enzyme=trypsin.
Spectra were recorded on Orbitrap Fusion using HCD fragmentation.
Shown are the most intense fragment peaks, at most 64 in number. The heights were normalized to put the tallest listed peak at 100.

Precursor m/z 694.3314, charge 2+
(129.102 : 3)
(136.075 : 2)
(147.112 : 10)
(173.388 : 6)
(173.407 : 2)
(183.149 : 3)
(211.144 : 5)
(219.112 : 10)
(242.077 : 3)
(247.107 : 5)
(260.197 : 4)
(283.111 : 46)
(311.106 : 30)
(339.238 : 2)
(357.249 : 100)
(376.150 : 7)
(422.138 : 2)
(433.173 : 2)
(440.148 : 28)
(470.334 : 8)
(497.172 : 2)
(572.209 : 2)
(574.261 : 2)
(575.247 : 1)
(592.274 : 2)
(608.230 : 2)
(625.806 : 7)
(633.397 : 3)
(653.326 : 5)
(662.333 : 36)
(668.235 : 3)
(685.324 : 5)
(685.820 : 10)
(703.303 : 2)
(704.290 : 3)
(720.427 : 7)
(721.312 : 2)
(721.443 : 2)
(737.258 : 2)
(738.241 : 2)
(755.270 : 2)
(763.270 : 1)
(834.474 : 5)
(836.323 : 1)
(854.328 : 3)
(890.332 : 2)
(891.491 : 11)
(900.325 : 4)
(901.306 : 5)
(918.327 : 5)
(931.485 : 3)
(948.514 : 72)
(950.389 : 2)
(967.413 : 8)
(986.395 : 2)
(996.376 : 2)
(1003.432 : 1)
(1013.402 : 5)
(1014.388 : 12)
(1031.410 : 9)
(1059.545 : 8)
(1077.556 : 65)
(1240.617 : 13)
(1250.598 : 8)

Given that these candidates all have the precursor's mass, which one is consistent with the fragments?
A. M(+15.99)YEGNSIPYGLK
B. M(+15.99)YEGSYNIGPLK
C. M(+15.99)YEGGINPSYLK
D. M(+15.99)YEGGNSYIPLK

Choice D, M(+15.99)YEGGNSYIPLK.

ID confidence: 99%
Interpreted peaks: 147.11: y1, 260.20: y2, 357.25: y3, 470.33: y4, 633.40: y5, 720.43: y6, 834.47: y7, 891.49: y8, 948.51: y9, 1077.56: y10, 1240.62: y11, 311.11: b2, 440.15: b3, 497.17: b4, 668.24: b6, 755.27: b7, 918.33: b8, 1031.41: b9, 129.10: y1-18, 339.24: y3-18, 931.49: y9-17, 1059.55: y10-18, 247.11: b2-64, 376.15: b3-64, 422.14: b3-18, 433.17: b4-64, 737.26: b7-18, 738.24: b7-17, 854.33: b8-64, 900.33: b8-18, 901.31: b8-17, 967.41: b9-64, 1013.40: b9-18, 1014.39: b9-17, 283.11: a2, 890.33: a8, 662.33: precursor-64^2, 685.32: precursor-18^2, 685.82: precursor-17^2, 183.15: internal-IP-28, 211.14: internal-IP, 136.08: imm Y